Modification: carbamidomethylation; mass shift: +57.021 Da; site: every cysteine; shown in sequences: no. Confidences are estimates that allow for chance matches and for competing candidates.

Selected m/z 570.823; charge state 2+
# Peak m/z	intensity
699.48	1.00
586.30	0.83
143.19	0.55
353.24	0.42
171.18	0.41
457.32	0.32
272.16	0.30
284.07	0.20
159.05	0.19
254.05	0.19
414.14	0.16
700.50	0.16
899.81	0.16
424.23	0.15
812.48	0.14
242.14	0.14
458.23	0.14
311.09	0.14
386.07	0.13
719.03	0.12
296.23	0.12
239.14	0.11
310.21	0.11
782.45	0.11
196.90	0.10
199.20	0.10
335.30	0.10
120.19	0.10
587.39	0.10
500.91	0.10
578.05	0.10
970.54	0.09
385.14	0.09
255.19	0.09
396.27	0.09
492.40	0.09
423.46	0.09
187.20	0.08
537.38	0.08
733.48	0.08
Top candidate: GLASLLEANPR
Chance of being right: 99%
Lower-ranked matches: -
PTMs: none
Chemical formula: C49H85N15O16
Backbone bonds with an ion: 8 of 10
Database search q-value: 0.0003
Observed mass: 1139.631 Da
Order not shown by the fragments: G1-L2, P10-R11
Peak identities:
  272.16 y2
  386.07 y3
  457.32 y4
  586.30 y5
  699.48 y6
  812.48 y7
  970.54 y9
  171.18 b2
  242.14 b3
  254.05 y2-H2O
  311.09 b4-H2O
  424.23 b5-H2O
  537.38 b6-H2O
  143.19 a2
  587.39 y5 M+1
  700.50 y6 M+1

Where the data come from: Organism(s): Methylorubrum extorquens PA1. Sample conditions: strain: PA1; material: bacterial cells. Digestion protease: trypsin. Fragmentation was carried out by HCD, with Orbitrap Fusion as the instrument. The fragment scans are low resolution (about ±0.5 m/z).